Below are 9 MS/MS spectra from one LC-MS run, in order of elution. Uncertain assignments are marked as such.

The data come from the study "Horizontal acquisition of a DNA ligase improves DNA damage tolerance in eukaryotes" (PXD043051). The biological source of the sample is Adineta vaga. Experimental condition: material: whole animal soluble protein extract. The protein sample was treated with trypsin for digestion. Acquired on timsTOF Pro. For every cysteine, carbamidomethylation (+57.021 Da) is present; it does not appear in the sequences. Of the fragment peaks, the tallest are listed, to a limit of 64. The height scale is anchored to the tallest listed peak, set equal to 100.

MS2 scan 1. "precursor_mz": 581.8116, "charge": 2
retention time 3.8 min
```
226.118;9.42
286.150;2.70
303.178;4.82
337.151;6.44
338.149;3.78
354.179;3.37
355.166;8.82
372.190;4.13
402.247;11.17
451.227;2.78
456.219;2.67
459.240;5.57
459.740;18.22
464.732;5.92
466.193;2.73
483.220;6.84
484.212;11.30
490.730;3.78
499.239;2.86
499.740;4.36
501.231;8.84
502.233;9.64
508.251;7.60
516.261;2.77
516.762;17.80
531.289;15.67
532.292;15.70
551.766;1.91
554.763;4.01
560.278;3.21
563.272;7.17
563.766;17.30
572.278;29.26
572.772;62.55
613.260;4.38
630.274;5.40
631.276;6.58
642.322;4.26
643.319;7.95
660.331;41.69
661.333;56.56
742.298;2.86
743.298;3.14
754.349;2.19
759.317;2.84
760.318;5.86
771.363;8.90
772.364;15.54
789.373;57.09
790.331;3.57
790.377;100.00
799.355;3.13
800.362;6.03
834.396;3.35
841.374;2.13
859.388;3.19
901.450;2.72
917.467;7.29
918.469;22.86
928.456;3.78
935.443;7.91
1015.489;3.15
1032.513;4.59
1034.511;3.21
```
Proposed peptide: no peptide assigned

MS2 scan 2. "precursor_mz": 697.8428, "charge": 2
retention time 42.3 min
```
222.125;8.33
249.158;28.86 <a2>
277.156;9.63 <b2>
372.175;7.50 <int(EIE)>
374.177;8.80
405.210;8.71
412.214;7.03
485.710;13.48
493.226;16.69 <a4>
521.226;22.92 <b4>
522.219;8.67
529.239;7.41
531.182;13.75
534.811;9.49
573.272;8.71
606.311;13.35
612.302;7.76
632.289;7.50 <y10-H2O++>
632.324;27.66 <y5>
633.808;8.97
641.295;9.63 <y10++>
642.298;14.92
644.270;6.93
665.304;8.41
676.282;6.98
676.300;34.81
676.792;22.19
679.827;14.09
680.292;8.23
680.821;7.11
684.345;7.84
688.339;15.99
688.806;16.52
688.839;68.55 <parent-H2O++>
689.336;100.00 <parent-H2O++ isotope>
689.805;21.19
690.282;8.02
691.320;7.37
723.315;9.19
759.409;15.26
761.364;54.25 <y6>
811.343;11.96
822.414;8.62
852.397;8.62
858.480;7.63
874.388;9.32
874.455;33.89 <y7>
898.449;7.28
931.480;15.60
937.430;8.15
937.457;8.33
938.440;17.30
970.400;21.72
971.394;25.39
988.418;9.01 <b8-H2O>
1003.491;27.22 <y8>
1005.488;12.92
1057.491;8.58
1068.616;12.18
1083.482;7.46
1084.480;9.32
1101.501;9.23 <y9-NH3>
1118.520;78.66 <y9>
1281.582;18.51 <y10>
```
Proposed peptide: IYDEIENEEIK
Match probability: 0.90
Also possible: none
Calculated mass: 1393.6613 Da; Intensity explained: 49%

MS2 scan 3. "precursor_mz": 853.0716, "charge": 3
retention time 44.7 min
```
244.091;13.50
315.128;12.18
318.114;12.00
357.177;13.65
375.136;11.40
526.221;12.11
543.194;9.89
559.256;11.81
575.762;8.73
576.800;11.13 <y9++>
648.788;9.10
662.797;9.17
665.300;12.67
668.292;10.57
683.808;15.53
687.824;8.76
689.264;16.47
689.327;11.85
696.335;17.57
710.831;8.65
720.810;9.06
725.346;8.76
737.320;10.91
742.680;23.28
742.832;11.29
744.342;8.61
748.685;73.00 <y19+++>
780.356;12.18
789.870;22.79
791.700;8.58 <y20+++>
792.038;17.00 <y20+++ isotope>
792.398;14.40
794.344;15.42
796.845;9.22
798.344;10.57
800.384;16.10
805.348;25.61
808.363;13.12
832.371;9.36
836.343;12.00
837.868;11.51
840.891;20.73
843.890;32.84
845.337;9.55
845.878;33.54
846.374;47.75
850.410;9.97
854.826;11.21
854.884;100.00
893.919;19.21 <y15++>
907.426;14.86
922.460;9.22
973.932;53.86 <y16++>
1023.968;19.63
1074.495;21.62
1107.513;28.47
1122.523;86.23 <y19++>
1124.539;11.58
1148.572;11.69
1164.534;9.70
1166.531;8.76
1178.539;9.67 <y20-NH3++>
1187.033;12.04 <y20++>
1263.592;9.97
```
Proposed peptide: IAEPTVCTSCNTAHSFELIHNR
Match probability: 0.60
Also possible: none

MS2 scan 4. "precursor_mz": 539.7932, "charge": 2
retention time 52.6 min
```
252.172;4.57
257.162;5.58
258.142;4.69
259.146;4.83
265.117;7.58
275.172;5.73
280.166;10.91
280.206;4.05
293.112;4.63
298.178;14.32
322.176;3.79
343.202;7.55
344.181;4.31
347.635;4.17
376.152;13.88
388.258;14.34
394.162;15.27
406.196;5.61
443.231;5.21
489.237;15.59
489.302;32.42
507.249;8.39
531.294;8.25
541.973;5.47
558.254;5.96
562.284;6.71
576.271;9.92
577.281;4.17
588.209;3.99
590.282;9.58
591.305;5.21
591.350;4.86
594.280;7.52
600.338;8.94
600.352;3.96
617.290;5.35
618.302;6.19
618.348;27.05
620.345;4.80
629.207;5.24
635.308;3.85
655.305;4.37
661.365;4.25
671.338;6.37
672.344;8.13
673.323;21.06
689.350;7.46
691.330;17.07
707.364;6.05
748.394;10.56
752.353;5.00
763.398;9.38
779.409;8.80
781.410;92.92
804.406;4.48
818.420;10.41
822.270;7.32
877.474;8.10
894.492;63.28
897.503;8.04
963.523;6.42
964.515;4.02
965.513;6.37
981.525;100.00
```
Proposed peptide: unassigned

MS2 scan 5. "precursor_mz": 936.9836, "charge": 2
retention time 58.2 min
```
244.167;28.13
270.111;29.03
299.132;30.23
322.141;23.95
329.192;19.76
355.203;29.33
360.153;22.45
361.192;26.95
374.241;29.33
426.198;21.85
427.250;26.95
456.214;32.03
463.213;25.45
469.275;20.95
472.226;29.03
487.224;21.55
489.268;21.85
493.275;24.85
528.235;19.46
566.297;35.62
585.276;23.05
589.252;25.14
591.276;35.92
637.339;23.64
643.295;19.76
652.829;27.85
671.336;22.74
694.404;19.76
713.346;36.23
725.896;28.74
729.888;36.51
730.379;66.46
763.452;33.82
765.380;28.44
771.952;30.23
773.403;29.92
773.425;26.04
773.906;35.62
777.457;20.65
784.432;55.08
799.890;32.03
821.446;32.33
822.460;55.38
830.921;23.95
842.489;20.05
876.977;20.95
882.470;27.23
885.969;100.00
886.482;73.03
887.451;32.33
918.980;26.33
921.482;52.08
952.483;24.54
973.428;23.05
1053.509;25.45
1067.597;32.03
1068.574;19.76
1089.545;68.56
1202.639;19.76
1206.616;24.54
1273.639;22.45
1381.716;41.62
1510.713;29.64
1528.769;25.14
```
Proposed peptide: none found

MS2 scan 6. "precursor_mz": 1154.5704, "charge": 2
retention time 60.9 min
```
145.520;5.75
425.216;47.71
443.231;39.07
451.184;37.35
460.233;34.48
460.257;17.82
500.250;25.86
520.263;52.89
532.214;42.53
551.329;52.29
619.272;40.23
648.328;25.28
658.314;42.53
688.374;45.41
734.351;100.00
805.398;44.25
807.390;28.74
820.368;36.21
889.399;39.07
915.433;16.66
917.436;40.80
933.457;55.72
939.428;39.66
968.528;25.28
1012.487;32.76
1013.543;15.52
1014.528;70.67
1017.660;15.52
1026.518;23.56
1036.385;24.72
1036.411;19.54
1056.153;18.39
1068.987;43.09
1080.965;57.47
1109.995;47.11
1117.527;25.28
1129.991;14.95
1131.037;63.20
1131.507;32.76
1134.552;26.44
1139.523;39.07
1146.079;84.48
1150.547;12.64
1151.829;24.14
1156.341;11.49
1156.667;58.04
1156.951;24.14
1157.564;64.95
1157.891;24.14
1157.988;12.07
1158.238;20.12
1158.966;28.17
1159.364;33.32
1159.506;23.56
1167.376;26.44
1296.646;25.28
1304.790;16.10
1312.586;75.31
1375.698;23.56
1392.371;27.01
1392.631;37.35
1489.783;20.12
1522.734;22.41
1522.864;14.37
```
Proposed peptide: unassigned

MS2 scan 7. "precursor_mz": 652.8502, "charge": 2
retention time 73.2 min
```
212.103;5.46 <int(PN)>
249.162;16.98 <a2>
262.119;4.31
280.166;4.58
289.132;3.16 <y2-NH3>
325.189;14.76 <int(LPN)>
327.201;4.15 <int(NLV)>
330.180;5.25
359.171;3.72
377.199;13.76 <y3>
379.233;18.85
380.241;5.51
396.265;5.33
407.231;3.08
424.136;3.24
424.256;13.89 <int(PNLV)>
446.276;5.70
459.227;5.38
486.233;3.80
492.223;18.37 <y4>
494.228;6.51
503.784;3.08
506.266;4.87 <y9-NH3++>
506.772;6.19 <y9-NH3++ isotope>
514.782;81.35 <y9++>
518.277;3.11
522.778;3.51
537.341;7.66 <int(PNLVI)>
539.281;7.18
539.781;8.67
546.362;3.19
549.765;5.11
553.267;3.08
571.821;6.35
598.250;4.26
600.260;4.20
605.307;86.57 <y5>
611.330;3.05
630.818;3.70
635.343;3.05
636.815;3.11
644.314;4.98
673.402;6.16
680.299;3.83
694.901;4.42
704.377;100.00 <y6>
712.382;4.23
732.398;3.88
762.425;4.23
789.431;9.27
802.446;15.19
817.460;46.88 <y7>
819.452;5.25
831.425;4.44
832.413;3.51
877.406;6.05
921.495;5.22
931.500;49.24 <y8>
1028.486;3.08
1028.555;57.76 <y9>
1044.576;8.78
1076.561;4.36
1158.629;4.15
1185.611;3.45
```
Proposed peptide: YLPNLVIDAMR
Match probability: 0.90
Also possible: none
Calculated mass: 1303.6958 Da; Intensity explained: 68%

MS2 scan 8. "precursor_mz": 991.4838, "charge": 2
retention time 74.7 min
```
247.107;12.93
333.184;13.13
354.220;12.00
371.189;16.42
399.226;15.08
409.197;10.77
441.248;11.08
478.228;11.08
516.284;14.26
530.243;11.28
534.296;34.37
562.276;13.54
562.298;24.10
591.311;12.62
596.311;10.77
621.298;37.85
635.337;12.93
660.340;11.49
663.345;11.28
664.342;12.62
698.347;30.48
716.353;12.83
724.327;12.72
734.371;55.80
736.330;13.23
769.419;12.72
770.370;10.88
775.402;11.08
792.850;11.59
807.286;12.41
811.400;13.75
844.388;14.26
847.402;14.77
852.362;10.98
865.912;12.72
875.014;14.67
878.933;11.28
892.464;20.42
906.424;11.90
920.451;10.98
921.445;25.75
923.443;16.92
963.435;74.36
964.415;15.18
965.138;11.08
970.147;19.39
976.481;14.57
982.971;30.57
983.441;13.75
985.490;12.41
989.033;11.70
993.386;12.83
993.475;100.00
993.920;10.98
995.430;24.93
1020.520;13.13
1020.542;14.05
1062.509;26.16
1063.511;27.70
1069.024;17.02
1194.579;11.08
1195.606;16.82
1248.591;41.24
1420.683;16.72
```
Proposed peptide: unknown

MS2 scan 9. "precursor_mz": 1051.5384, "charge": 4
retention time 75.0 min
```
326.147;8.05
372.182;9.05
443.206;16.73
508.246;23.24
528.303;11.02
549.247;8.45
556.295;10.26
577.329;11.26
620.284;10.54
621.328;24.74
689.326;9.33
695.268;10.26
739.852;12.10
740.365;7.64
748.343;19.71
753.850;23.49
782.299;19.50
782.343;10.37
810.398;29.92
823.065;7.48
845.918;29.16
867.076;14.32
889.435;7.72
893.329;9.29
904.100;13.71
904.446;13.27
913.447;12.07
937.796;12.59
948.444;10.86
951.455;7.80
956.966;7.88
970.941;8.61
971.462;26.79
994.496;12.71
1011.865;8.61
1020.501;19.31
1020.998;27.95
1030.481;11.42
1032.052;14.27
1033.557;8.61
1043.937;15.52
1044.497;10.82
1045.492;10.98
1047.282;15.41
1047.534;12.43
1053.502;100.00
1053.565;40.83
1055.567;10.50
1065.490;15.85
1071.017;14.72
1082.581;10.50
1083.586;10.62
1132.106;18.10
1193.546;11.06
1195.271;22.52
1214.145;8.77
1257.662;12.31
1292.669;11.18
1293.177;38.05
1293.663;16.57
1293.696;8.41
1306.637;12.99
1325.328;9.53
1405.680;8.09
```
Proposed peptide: no peptide assigned